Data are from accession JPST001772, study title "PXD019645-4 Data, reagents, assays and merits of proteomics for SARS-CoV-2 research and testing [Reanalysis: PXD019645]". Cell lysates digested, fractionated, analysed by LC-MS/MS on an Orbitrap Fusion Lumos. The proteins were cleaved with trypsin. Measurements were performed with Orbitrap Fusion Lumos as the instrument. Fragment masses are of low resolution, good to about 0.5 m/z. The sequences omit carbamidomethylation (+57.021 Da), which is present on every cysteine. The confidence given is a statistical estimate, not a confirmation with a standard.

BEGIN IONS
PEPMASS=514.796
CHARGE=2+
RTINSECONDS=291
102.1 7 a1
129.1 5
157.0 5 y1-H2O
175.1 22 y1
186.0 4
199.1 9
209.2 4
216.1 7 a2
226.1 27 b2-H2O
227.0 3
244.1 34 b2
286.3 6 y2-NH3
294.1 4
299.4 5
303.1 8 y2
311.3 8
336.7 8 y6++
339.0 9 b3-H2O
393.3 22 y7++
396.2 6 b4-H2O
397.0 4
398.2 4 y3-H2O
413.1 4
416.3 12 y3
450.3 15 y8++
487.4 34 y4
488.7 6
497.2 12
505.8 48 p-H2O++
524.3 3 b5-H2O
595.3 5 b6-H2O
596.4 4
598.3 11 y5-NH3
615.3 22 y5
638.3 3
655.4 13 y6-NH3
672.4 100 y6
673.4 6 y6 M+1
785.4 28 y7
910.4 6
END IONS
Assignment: ENLGQALKR 0.99
PTMs: none | Backbone bonds with an ion: 8 of 8 | Residues whose order the peaks leave open: none